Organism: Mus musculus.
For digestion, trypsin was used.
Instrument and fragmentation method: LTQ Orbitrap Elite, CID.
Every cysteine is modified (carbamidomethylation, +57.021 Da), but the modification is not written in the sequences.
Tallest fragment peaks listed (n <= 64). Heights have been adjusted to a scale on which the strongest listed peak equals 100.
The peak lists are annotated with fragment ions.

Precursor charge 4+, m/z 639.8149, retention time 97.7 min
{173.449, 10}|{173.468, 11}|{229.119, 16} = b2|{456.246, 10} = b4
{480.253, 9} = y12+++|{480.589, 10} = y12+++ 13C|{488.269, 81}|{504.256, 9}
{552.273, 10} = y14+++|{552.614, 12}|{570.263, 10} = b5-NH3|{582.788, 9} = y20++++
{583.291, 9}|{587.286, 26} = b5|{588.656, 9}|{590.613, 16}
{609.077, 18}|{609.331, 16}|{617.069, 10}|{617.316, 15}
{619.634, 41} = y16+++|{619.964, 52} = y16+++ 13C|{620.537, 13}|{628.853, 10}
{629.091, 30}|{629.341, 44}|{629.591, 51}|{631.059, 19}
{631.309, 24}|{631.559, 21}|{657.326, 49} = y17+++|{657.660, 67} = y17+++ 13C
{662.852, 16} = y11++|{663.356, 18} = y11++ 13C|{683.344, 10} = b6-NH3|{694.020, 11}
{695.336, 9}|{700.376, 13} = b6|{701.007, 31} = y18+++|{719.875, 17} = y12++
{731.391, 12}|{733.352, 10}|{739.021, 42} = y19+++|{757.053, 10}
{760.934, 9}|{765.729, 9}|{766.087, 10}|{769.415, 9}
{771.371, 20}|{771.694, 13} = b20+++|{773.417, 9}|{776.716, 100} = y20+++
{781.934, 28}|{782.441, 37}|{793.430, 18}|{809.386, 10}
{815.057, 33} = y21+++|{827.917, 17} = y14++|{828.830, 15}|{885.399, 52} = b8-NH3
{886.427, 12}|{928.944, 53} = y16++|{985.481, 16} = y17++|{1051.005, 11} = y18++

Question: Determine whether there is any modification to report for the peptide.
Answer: No reportable modification.

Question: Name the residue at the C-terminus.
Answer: It is lysine (K).

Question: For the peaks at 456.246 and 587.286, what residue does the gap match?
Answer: The gap comes to 131.040. The residue that fits is methionine (M), residue mass 131.040.

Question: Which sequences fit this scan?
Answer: LDLNMLSDSENPQHLELHEPPK (0.99)